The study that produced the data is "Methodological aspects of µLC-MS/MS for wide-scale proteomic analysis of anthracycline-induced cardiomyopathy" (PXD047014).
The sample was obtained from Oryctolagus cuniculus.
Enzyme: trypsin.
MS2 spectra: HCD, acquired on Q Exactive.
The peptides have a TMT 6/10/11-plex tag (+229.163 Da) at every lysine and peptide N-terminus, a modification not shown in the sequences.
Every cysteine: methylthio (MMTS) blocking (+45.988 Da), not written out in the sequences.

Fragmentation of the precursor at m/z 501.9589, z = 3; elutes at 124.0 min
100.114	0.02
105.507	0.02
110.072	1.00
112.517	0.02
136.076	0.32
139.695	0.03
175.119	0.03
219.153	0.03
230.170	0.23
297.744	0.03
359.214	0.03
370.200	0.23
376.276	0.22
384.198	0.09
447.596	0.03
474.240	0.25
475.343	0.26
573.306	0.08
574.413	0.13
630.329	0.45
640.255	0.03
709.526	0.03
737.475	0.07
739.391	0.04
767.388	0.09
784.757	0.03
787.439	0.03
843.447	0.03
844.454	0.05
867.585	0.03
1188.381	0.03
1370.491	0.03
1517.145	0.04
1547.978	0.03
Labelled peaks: 376.276 y1 +K | 475.343 y2 +V | 574.413 y3 +V | 737.475 y4 +Y | 359.214 b1 +E | 474.240 b2 +D | 573.306 b3 +V | 630.329 b4 +G | 767.388 b5 +H | 384.198 b5^2 | 739.391 a5 | 110.072 imm. H | 136.076 imm. Y | 230.170 intact tag
Best candidate: EDVGHYVVK
Probability correct: 0.99
Other candidates: none
PTMs: only the fixed ones
Monoisotopic mass: 1502.8499 Da
Explained intensity: 80%
Bond coverage: 8 of 8
From protein: Titin (Q28733)
Protein positions: 4145-4153